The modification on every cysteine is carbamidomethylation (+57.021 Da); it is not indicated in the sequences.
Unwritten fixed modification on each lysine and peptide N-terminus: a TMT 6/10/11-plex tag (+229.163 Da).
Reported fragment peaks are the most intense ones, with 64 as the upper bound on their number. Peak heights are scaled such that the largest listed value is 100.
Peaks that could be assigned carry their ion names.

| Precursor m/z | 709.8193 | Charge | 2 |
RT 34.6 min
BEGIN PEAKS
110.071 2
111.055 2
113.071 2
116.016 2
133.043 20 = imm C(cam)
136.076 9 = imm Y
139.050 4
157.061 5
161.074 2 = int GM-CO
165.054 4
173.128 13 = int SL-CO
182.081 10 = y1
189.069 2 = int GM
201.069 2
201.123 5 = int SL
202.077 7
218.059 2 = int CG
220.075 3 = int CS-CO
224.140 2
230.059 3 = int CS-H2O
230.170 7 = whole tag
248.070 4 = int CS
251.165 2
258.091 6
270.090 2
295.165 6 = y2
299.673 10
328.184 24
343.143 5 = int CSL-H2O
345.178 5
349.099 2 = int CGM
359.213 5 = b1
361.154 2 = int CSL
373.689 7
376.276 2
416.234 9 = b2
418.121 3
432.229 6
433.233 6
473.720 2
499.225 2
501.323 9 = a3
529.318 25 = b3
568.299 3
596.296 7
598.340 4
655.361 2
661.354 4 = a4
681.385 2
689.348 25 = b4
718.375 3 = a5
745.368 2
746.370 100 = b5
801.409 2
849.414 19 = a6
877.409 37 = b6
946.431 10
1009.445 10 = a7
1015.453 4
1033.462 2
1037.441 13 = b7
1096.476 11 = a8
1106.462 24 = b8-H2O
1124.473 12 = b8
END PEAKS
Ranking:
#1 EGICGMCSLY (0.99)
PTMs: only the fixed ones
Share of listed intensity explained: 73%
Bond coverage: 9 of 9
Observed mass: 1417.624 Da
Residues the ladder does not order: none

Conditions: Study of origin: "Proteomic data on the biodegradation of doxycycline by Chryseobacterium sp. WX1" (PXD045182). The sample comes from Chryseobacterium sp. P567. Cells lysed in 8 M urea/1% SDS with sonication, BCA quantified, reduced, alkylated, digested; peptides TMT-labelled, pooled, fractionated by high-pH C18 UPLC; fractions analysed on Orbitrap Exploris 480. Sample details: strain: WX1; material: cells; time: 24 h; medium: doxycycline degradation medium. Cleaved with trypsin. Instrument used: Orbitrap Exploris 480. Fragmentation used: HCD.